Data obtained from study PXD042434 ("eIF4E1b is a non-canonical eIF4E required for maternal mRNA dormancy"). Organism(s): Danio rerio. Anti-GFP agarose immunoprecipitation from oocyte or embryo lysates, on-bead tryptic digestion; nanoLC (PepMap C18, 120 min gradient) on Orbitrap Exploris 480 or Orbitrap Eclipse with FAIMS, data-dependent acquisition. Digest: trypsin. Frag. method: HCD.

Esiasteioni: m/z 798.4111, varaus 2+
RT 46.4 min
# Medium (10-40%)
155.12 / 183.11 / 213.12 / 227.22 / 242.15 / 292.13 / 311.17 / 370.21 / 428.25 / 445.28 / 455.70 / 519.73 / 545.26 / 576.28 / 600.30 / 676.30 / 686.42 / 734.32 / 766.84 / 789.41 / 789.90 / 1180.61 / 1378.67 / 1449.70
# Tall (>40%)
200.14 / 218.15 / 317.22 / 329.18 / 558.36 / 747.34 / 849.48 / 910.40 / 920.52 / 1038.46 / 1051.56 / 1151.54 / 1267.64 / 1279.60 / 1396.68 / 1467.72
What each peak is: 218.15 [y2]; 1038.46 [b9]; 747.34 [b7]; 1467.72 [y13]; 1267.64 [y11]; 1151.54 [b10]; 200.14 [b2]; 920.52 [y8]; 317.22 [y3]; 910.40 [b8]; 849.48 [y7]; 1396.68 [y12]; 1051.56 [y9]; 1279.60 [b11]; 558.36 [y5]; 329.18 [b3]; 445.28 [y4]; 519.73 [b9^2]; 686.42 [y6]; 242.15 [int. QL]; 676.30 [b6]; 789.90 [parent-NH3^2]; 1378.67 [b12]; 1180.61 [y10]; 545.26 [b5]; 311.17 [b3-H2O]; 292.13 [int. YQ]; 428.25 [y4-NH3]; 576.28 [b10^2]; 455.70 [b8^2]; 183.11 [b2-NH3]; 789.41 [parent-H2O^2]; 370.21 [int. QLQ]; 1449.70 [b13]
Possible peptides:
#1 KAESEMAYQLQVAK [very strong, 99%]
PTMs: none
Monoisotopic mass: 1594.8025 Da
Precursor error: +3.2 ppm
Cleavages seen: 13 of 13
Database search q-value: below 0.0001
Precursor neutral mass: 1594.808 Da
Order not fixed by the main ion series: none